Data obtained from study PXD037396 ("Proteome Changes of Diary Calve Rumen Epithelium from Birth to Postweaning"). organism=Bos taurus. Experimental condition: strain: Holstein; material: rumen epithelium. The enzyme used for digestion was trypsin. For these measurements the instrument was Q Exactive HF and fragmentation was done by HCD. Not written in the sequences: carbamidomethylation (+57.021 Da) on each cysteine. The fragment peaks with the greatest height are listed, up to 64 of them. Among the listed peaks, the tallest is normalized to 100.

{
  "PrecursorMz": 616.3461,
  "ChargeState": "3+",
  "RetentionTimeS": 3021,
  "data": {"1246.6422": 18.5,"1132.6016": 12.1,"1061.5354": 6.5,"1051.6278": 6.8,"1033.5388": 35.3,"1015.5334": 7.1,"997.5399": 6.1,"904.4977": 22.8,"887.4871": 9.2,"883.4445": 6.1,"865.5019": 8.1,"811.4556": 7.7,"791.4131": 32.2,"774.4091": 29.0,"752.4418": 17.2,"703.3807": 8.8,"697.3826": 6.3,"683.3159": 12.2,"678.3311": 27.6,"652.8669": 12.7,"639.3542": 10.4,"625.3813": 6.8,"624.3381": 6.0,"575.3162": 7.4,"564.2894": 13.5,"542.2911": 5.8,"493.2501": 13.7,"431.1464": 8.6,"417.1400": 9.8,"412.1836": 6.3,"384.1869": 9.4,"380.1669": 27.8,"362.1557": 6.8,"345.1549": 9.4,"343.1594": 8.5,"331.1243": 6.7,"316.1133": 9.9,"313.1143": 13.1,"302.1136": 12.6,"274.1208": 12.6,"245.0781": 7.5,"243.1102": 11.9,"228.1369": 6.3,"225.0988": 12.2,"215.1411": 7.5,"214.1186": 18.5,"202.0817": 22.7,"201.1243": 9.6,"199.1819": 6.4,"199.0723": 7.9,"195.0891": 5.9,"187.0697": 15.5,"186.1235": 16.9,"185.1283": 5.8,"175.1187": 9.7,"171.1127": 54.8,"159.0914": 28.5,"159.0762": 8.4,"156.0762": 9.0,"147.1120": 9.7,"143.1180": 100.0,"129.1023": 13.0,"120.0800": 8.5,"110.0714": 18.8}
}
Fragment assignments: 147.11 (y1 +K) | 639.35 (y6) | 752.44 (y7 +L) | 1051.63 (y10 +SVI) | 195.09 (b2 +GH) | 380.17 (b4 +QG) | 683.32 (b7 +FGV) | 883.44 (b9 +LS) | 697.38 (b14++) | 129.10 (y1-H2O) | 362.16 (b4-H2O) | 110.07 (imm. H) | 120.08 (imm. F)
Best match: GHQGFGVLSVILANHAVK
Certainty: 90%
Runners-up: none found
Chemical formula: C84H135N25O22
Explained intensity: 16%
Backbone bonds with an ion: 9 of 17
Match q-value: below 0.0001
Protein match: Ubiquitin protein ligase E3 component n-recognin 4 (UBR4, A0AAA9TU63)
Position in protein: 532-549
Observed mass: 1846.016 Da
Order taken from the database: G1-H2, Q3-G4, F5-V7, V10-I11, A13-N14, H15-V17